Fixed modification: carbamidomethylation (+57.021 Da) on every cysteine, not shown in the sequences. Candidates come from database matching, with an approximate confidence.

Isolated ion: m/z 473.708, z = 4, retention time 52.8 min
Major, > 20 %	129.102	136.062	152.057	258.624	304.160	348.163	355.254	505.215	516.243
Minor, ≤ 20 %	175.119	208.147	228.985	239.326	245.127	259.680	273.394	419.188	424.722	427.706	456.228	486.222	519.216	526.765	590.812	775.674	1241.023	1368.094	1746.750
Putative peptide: DRES[Phospho]RS[Phospho]PFLKPDER
Match confidence: high, 90%
Modifications: phosphorylation on S4 and phosphorylation on S6
Formula: C73H120N24O31P2
Explained intensity: 32%
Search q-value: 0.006
Species: Homo sapiens
Measured neutral mass: 1890.803 Da
Fragment assignments:
175.119: y1
258.624: y4 2+
304.160: y2
419.188: y3
516.243: y4
519.216: b8-H3PO4 2+

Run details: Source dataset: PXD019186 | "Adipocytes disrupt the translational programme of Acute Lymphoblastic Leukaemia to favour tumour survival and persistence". The sample was obtained from Homo sapiens. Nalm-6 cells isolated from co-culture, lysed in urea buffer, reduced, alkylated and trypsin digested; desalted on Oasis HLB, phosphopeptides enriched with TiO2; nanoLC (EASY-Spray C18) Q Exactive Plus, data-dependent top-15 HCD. Sample details: strain: Nalm-6; material: leukaemia cells isolated from co-culture; health: acute lymphoblastic leukaemia; medium: RPMI 1640 with 10% FBS; extract: phosphopeptides (TiO2 enrichment). For digestion, trypsin was used.